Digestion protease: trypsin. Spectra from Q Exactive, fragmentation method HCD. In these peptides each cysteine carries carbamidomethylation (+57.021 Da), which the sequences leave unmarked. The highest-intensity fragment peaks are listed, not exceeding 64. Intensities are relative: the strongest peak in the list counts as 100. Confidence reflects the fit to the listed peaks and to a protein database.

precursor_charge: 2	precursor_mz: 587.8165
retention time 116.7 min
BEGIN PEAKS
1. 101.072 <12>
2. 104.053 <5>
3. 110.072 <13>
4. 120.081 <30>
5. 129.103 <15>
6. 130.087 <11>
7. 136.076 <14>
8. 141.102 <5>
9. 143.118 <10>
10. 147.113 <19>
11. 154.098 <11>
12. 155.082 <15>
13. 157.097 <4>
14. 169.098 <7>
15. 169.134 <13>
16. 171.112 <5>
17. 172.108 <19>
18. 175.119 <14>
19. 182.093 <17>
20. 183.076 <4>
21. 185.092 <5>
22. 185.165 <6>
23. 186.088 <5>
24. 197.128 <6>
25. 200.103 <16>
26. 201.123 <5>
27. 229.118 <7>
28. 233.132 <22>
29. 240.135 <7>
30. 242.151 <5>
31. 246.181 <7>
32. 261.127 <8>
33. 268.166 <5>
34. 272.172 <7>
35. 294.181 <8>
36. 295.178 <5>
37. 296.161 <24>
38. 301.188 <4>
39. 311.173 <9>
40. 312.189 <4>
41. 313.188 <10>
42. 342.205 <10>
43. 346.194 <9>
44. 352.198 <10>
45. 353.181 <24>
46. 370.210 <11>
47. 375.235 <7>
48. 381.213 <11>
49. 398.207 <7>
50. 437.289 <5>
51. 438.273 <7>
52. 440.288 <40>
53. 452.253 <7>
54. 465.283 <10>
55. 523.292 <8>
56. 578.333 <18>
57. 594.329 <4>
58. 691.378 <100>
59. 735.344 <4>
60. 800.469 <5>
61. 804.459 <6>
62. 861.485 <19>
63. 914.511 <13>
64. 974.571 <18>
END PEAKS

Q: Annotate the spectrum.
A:
104.05,M immonium
120.08,F immonium
129.10,y1-H2O
130.09,y1-NH3
147.11,y1
197.13,b2-CH4SO
233.13,a2
246.18,y2
261.13,b2
311.17,b3-CH4SO
440.29,y4
735.34,b6
800.47,y7
914.51,y8

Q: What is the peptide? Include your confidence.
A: M[Oxidation]LNFNVPPVK
ID confidence: secure
Alternatives: none
Likely also present: QALGIPAAASFK, 2+, precursor 587.34. Ions: b2 200.10, y2 294.18, b3 313.19, b4 370.21, y3 381.21, y4 452.25, y5 523.29, y6 594.33, y7 691.38, y8 804.46, y9 861.49, y10 974.57